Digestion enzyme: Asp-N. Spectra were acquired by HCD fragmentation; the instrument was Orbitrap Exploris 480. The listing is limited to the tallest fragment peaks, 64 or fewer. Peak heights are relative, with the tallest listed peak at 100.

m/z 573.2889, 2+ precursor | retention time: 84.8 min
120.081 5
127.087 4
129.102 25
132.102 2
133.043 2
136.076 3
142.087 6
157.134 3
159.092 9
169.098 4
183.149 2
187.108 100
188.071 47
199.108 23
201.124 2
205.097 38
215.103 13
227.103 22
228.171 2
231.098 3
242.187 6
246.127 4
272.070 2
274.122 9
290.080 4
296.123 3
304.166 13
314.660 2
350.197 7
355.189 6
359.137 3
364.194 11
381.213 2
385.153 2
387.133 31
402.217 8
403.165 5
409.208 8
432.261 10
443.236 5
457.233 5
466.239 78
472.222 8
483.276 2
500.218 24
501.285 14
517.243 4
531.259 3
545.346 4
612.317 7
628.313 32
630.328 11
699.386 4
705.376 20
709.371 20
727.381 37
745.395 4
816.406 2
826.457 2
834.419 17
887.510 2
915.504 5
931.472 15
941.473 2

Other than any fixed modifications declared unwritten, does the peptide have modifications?
Yes, it has carbamidomethylation on C5.

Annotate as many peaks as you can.
y1 +W (205.097), y2 +V (304.166), y3 +K (432.261), y4 +L (545.346), y5 +C[Carbamidomethyl] (705.376), y6 +E (834.419), y7 +P (931.472), y7^2 (466.239), b2 +DV (215.103), b8 (941.473), y6-18 (816.406), y7-18^2 (457.233), a2 (187.108), internal PE-28 (199.108), internal PE (227.103), internal KV (228.171), internal LK (242.187), internal C[Carbamidomethyl]L-28 (246.127), internal EC[Carbamidomethyl]-18 (272.070), internal C[Carbamidomethyl]L (274.122), internal EC[Carbamidomethyl] (290.080), internal EC[Carbamidomethyl]L-18 (385.153), internal PEC[Carbamidomethyl] (387.133), internal C[Carbamidomethyl]LK (402.217), internal EC[Carbamidomethyl]L (403.165), internal PEC[Carbamidomethyl]L (500.218), internal C[Carbamidomethyl]LKV (501.285), internal EC[Carbamidomethyl]LK (531.259), internal PEC[Carbamidomethyl]LK (628.313), internal PEC[Carbamidomethyl]LKV (727.381), imm C(cam) (133.043), imm W (159.092)

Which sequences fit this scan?
* DVPEC[Carbamidomethyl]LKVW, 0.99

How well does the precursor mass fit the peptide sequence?
+4.0 ppm, based on a calculated m/z of 573.2866.

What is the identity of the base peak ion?
m/z 187.108 is assigned as a2, that is, the first 2 residues (DV), charge 1+, minus CO.

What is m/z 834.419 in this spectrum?
You are looking at y6 at m/z 834.419, which corresponds to the last 6 residues (ECLKVW), charge 1+.